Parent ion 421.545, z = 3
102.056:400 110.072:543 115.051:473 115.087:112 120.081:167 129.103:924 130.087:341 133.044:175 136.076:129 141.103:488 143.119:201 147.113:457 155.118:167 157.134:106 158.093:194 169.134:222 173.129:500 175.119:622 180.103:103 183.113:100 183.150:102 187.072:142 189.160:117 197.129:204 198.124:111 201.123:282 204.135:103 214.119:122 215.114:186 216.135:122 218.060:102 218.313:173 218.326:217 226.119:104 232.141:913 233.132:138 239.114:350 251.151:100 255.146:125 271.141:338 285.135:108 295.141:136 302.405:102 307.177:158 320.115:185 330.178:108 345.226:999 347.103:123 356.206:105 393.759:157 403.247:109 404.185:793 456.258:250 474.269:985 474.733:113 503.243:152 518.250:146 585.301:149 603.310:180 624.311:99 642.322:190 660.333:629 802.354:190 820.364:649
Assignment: NLSKC[Carbamidomethyl]GEELGR, probability 99%
Modifications: carbamidomethylation on C5
Formula: C50H87N17O19S
Calculated mass: 1261.6085 Da
From protein: 26S proteasome non-ATPase regulatory subunit 8 (PSMD8, P48556)
Protein positions: 108-118
Measured neutral mass: 1261.613 Da
Cleavage: one end was not made by the enzyme
Peak identities:
102.056 400 imm(E)
110.072 543 ?
115.051 473 ?
115.087 112 ?
120.081 167 ?
129.103 924 ?
130.087 341 ?
133.044 175 imm(C(cam))
136.076 129 ?
141.103 488 ?
143.119 201 ?
147.113 457 ?
155.118 167 ?
157.134 106 ?
158.093 194 y1-NH3
169.134 222 ?
173.129 500 ?
175.119 622 y1
180.103 103 ?
183.113 100 ?
183.150 102 ?
187.072 142 ?
189.160 117 ?
197.129 204 ?
198.124 111 ?
201.123 282 ?
204.135 103 ?
214.119 122 ?
215.114 186 y2-NH3
216.135 122 ?
218.060 102 ?
218.313 173 ?
218.326 217 ?
226.119 104 ?
232.141 913 y2
233.132 138 ?
239.114 350 ?
251.151 100 ?
255.146 125 ?
271.141 338 ?
285.135 108 ?
295.141 136 ?
302.405 102 ?
307.177 158 ?
320.115 185 ?
330.178 108 ?
345.226 999 y3
347.103 123 internal C[Carbamidomethyl]GE
356.206 105 ?
393.759 157 ?
403.247 109 ?
404.185 793 ?
456.258 250 y4-H2O
474.269 985 y4
474.733 113 y8++
503.243 152 ?
518.250 146 y9++
585.301 149 y5-H2O
603.310 180 y5
624.311 99 ?
642.322 190 y6-H2O
660.333 629 y6
802.354 190 y7-H2O
820.364 649 y7

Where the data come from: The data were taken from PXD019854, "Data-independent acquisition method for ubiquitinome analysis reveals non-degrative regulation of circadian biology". Organism: Homo sapiens. Experimental condition: strain: U2OS; material: cells; treatment: MG132 (proteasome inhibitor); dose: 10 µM; time: 4 h; medium: DMEM with 10% fetal bovine serum; extract: diGly (K-ε-GG) antibody enrichment; fraction: pool P1. For digestion, trypsin was used. Fragment spectra were generated by HCD and measured on Q Exactive.